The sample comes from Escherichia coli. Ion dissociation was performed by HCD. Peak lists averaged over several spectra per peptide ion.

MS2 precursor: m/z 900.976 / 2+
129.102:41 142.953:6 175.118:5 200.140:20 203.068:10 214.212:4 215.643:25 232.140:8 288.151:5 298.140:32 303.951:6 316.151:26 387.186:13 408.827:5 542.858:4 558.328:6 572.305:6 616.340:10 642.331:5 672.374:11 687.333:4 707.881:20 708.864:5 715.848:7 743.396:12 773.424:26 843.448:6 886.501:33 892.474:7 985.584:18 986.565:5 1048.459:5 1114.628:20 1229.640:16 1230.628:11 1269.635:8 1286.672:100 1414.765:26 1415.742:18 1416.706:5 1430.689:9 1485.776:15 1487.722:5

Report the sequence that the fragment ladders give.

The precursor, m/z 900.976 with charge state 2+, has neutral mass 1799.937 Da.

Here is the y series, read from the C-terminus and starting from water plus a proton (19.018):
y1 175.118: +156.100 = R
y2 232.140: +57.022 = G
y 558.328: +326.188 = an unassigned stretch
y 672.374: +114.046 = N
y 773.424: +101.050 = T
y 886.501: +113.077 = L/I
y 985.584: +99.083 = V
y 1114.628: +129.044 = E
y 1229.640: +115.012 = D
y 1286.672: +57.032 = G
y 1414.765: +128.093 = K
Intact peptide (MH+) less the final y ion: 386.18 = an unassigned stretch

In the b series, reading runs from the N-terminus and begins at a proton (1.007):
b2 203.068: +202.061 = tentatively A + M, or C + V, or D + S, order unknown
b3 316.151: +113.083 = L/I
b4 387.186: +71.035 = A
b6 572.305: +185.119 = tentatively G + K, order unknown
b7 687.333: +115.028 = D

Partial sequence: {202.061}LAKGDEVLTN{326.188}GR. Mass does not tell L from I, so L stands for either.

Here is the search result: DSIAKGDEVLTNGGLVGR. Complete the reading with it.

202.061 Da is DS, whose residues add up to 202.059.
326.188 Da is GGLV, whose residues add up to 326.195.
Whole peptide: calculated 1799.938 Da, measured 1799.937.

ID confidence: near certain
Annotation: 1286.672 y(13), 886.501 y(9), 298.140 b(3)-H2O, 1414.765 y(14), 316.151 b(3), 773.424 y(8), 1114.628 y(11), 200.140 int AK, 707.881 y(14)^2, 985.584 y(10), 1229.640 y(12), 1485.776 y(15), 387.186 b(4), 743.396 y(15)^2, 672.374 y(7), 1230.628 y(12) 13C, 203.068 b(2), 232.140 y(2), 1269.635 y(13)-NH3, 892.474 precursor-NH3^2, 558.328 y(6), 572.305 b(6), 843.448 y(17)^2, 175.118 y(1), 288.151 a(3), 687.333 b(7)